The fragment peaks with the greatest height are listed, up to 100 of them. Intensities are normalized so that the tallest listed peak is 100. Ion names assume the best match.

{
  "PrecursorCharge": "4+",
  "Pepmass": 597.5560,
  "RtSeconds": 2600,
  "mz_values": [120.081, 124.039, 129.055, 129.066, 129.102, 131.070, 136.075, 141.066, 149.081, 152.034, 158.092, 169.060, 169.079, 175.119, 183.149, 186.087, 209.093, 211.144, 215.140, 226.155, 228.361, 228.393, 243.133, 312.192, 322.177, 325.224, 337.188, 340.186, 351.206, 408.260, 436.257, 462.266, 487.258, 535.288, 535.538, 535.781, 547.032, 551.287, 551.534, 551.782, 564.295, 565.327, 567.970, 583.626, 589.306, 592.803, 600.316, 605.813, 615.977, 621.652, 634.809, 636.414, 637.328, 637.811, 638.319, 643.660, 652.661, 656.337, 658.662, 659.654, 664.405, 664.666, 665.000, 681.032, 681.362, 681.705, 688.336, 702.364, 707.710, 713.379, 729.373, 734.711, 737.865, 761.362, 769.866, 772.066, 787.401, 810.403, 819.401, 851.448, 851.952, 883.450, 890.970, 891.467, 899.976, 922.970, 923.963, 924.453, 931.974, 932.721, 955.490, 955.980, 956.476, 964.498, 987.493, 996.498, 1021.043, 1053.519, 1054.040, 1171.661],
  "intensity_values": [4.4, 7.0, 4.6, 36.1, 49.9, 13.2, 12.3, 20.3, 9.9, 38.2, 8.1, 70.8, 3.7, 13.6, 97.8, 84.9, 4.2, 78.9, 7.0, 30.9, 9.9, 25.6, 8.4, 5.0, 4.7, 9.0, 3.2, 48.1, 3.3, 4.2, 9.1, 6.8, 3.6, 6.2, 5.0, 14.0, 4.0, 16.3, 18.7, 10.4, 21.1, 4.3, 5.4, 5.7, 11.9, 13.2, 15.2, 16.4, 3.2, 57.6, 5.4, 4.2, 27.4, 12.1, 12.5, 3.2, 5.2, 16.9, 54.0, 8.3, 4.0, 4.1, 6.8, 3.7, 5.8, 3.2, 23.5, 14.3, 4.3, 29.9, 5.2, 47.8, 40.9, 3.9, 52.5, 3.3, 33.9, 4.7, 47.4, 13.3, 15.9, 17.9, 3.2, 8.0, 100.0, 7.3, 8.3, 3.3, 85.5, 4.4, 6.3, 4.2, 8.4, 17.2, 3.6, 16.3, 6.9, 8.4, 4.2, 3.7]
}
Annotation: 175.12 is y1, 462.27 is y4, 487.26 is y8^2, 535.78 is y9^2, 564.30 is y10^2, 637.81 is y11^2, 688.34 is y12^2, 769.87 is y13^2, 819.40 is y14^2, 883.45 is y15^2, 589.31 is y15^3, 931.97 is y16^2, 621.65 is y16^3, 996.50 is y17^2, 664.67 is y17^3, 702.36 is y18^3, 734.71 is y19^3, 551.29 is y19^4, 186.09 is b2, 955.49 is y8-H2O, 956.48 is y8-NH3, 605.81 is y11-CH4SO^2, 656.34 is y12-CH4SO^2, 737.87 is y13-CH4SO^2, 761.36 is y13-NH3^2, 787.40 is y14-CH4SO^2, 810.40 is y14-H2O^2, 851.45 is y15-CH4SO^2, 899.98 is y16-CH4SO^2, 922.97 is y16-H2O^2, 964.50 is y17-CH4SO^2, 987.49 is y17-H2O^2, 169.06 is b2-NH3, 158.09 is a2, 322.18 is internal PLE-H2O, 325.22 is internal PKV, 340.19 is internal PLE, 664.41 is internal PLEPKV, 136.08 is imm. Y, 551.53 is y19^4+i, 551.78 is y19^4+2i, 638.32 is y11^2+i, 665.00 is y17^3+i, 851.95 is y15-CH4SO^2+i
ID: GQPLEPKVYTM(ox)GPPREELSSR 0.99
Mods: oxidation on M11 | Bond coverage: 14 of 20 | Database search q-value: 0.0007

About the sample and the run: Species listed for the study: Homo sapiens and Mus musculus. Sample conditions: material: differentiated dopaminergic neurons. The peptides come from proteins digested with trypsin. Instrument = Orbitrap Exploris 480; fragmentation = HCD.